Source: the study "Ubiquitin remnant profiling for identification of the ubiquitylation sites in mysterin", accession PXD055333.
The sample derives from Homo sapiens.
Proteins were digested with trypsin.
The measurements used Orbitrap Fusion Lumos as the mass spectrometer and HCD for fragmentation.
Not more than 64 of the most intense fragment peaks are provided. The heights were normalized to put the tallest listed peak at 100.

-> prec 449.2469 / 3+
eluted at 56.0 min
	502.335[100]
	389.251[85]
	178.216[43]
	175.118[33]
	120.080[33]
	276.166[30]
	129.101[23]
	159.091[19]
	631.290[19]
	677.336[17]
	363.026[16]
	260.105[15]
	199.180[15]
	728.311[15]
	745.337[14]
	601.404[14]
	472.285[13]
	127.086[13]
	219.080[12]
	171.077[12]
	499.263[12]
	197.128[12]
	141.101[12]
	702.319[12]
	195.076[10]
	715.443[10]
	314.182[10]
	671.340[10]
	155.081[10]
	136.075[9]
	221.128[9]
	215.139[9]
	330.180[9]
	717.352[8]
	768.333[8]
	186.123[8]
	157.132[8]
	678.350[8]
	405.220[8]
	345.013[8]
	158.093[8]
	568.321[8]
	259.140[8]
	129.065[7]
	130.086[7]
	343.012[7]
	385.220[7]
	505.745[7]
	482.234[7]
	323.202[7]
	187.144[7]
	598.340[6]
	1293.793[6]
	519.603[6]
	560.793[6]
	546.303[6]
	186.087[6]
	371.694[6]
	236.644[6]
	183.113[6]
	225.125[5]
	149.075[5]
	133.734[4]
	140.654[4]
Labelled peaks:
- 502.335: y4
- 389.251: y3
- 175.118: y1
- 276.166: y2
- 631.290: b5
- 728.311: b6-NH3
- 745.337: b6
- 601.404: y5
- 219.080: a2
- 499.263: internal-K[GG]AAN
- 197.128: internal-IT-H2O
- 715.443: y6
- 314.182: internal-K[GG]A
- 215.139: internal-IT
- 186.123: y3-H2O^2
- 158.093: y1-NH3
- 259.140: y2-NH3
- 385.220: internal-K[GG]AA
- 187.144: internal-IT-CO
- 186.087: internal-AN
Peptide matches:
1. DMK[GG]AANVLITR (0.99)
Modifications: a diglycine remnant of ubiquitin on K3
Calculated mass: 1344.7184 Da
Error: +0.4 ppm
Share of listed intensity explained: 47%
Source protein: Cyclin-dependent kinase 9 (CDK9, P50750)
Position in protein: 149-159
Species: Homo sapiens